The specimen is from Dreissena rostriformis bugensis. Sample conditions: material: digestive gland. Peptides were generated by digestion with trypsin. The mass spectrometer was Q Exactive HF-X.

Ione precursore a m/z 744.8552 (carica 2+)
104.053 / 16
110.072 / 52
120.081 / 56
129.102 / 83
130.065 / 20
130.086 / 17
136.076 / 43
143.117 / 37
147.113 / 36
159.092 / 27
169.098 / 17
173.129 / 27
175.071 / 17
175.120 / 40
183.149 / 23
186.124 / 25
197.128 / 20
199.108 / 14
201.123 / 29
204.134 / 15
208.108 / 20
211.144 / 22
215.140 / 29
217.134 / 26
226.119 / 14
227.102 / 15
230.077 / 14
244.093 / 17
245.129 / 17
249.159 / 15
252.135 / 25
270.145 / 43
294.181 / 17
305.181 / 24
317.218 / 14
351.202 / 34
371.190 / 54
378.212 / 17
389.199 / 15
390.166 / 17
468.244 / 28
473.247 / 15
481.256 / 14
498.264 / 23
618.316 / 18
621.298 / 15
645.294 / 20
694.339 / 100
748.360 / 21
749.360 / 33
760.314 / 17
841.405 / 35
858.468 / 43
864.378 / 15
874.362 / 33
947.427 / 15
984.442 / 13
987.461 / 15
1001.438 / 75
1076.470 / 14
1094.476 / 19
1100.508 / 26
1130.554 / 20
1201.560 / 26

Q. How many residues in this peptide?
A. 13 amino acid residues.

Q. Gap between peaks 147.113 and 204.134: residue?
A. For a gap of 57.021, the match is glycine (G), with residue mass 57.021.

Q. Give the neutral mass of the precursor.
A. Take the m/z, subtract 1.00728, multiply what remains by 2, and you get 1487.696 Da.

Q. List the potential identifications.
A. SSLTVC[+57.0215]FPEYTGK
Posterior probability: 99%

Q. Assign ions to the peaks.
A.
  120.08 imm. F
  129.10 y1-H2O
  130.09 y1-NH3
  136.08 imm. Y
  147.11 y1
  175.07 b2
  186.12 y2-H2O
  204.13 y2
  270.15 b3-H2O
  305.18 y3
  371.19 b4-H2O
  389.20 b4
  390.17 int PEY
  468.24 y4
  694.34 y6
  841.41 y7
  1001.44 y8
  1100.51 y9
  1201.56 y10

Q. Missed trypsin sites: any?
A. None were missed.

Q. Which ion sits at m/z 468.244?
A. Peak at m/z 468.244, assigned y4: the last 4 residues (YTGK), charge 1+.

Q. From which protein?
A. Guanine nucleotide-binding protein G(O) subunit alpha (DPMN_175728, A0A9D4IJW6, Dreissena polymorpha), residues 282 to 294.

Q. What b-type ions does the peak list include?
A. b2 and b4.